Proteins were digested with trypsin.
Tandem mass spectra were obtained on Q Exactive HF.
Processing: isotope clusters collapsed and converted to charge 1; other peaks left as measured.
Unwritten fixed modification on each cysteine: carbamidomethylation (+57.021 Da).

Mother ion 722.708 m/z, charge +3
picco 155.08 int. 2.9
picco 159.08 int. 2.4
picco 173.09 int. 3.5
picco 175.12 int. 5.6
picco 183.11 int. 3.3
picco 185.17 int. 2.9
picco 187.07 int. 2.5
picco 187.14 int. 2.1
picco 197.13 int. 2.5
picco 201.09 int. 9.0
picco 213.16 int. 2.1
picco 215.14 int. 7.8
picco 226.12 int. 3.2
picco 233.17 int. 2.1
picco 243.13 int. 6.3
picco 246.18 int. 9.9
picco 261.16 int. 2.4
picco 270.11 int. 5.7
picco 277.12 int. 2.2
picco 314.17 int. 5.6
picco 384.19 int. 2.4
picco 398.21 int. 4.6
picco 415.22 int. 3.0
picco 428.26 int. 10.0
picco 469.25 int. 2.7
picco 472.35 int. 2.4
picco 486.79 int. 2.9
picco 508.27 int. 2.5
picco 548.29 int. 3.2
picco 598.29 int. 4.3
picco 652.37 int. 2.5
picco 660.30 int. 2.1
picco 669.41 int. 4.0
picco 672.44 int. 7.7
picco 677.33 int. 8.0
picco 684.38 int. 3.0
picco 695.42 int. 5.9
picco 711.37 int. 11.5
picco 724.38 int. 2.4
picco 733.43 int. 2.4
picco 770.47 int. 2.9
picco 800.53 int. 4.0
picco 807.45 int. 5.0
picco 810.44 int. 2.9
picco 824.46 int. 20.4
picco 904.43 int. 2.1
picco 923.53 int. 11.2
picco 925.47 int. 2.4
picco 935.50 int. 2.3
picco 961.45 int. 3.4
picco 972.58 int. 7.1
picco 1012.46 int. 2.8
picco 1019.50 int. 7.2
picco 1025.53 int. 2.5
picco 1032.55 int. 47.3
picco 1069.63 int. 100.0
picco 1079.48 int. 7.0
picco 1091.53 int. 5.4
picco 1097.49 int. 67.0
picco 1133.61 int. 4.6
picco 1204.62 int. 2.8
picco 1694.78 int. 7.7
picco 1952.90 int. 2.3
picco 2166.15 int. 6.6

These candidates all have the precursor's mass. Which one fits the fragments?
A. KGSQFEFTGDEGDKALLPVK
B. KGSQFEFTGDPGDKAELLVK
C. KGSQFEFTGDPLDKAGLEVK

The answer is B. Ion matches (b and y): 6 for A, 12 for B and 8 for C.

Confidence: 99%
Interpreted peaks:
m/z 155.08: internal PG
m/z 159.08: internal TG
m/z 173.09: internal AE-CO
m/z 185.17: internal LV-CO
m/z 201.09: internal AE
m/z 213.16: internal LV
m/z 215.14: internal EL-CO
m/z 243.13: internal EL
m/z 246.18: y2
m/z 270.11: internal GDP
m/z 277.12: internal FE
m/z 314.17: internal AEL
m/z 384.19: b4-NH3
m/z 398.21: internal PGDK
m/z 472.35: y4
m/z 486.79: y9++
m/z 548.29: b5
m/z 598.29: internal PGDKAE
m/z 660.30: b6-NH3
m/z 672.44: y6
m/z 677.33: b6
m/z 800.53: y7
m/z 904.43: b17++
m/z 972.58: y9
m/z 1069.63: y10
m/z 1079.48: b10-H2O
m/z 1097.49: b10
m/z 1694.78: b16